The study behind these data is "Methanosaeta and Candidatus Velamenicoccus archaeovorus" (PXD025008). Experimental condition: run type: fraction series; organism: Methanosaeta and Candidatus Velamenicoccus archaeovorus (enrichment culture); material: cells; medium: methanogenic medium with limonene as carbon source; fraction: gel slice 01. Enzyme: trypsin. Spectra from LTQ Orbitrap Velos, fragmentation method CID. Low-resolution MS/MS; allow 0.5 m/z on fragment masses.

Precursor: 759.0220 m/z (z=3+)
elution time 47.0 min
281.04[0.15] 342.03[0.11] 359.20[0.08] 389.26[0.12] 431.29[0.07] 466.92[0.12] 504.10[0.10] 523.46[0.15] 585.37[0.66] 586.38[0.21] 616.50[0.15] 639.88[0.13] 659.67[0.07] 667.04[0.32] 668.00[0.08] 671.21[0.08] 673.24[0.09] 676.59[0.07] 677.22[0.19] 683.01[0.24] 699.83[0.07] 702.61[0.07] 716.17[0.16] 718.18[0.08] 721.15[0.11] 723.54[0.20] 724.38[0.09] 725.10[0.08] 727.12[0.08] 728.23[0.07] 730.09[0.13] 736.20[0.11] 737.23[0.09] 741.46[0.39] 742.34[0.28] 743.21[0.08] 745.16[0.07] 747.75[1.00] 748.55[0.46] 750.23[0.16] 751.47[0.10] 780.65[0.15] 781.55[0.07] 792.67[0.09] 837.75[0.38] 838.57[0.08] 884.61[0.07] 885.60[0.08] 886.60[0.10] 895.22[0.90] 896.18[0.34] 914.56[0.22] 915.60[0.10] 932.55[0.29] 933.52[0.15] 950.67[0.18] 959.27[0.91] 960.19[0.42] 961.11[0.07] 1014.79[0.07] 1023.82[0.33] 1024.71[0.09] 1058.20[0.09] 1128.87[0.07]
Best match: DNEQDNNLTSVLANTREEGR [almost certain, 99%]
Molecular formula: C89H147N31O39 | Precursor error: -1.3 ppm | Bonds covered: 11 of 19 | Precursor neutral mass: 2274.044 Da | Residues whose order the peaks leave open: D1-N2, S10-L12, T15-R20
Ion assignments:
| m/z | ion |
|---|---|
| 359.20 | b3 |
| 431.29 | y7²⁺ |
| 466.92 | y8²⁺ |
| 616.50 | y11²⁺ |
| 639.88 | y17³⁺ |
| 667.04 | y12²⁺ |
| 683.01 | y18³⁺ |
| 716.17 | b6 |
| 723.54 | y13²⁺ |
| 747.75 | y6 |
| 780.65 | y14²⁺ |
| 837.75 | y15²⁺ |
| 884.61 | b16-H2O²⁺ |
| 895.22 | y16²⁺ |
| 914.56 | y8-H2O |
| 915.60 | y8-H2O iso1 |
| 932.55 | y8 |
| 933.52 | y8 iso1 |
| 959.27 | y17²⁺ |
| 1014.79 | y18-H2O²⁺ |
| 1023.82 | y18²⁺ |